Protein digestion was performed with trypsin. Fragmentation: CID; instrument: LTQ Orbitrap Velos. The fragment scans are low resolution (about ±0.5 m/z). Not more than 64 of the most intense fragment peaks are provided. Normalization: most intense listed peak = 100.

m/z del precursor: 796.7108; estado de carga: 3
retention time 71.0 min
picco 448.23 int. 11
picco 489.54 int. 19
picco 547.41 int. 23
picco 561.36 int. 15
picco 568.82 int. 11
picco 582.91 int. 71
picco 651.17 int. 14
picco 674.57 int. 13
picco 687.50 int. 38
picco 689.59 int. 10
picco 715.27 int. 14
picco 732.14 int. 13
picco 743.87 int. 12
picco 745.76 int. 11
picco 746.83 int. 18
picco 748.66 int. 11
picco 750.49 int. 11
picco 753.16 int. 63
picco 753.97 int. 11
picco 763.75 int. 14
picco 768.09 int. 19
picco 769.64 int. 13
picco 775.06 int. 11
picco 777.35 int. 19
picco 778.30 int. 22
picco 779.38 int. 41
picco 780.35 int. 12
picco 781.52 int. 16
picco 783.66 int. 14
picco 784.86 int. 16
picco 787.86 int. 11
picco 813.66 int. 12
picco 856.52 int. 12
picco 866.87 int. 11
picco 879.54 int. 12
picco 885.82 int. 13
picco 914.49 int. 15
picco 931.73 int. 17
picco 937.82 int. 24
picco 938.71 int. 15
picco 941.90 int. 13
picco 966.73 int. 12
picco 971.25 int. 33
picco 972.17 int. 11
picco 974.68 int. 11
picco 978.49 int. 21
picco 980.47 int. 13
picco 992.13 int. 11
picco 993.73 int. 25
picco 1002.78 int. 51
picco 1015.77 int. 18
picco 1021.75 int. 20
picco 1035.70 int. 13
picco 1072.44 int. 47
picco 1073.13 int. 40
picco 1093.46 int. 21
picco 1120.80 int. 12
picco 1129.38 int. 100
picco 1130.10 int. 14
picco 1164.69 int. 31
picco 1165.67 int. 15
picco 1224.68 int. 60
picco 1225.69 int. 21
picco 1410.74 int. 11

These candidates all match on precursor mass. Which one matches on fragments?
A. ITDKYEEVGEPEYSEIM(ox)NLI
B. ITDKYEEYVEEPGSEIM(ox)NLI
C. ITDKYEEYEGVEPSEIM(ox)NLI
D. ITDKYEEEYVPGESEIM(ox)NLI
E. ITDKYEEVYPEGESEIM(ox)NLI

Answer: A
Tally of matched b and y ions: 16 for A, 9 for B, 9 for C, 10 for D and 13 for E.

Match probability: 0.99
Ions assigned:
748.66 y6
1224.68 y10
1410.74 y12
750.49 b6
879.54 b7
978.49 b8
1035.70 b9
1164.69 b10
582.91 b10(2+)
777.35 b13(2+)
885.82 b15(2+)
941.90 b16(2+)
1015.77 b17(2+)
1072.44 b18(2+)
1129.38 b19(2+)
980.47 y8-H2O
1165.67 b10 13C
1225.69 y10 13C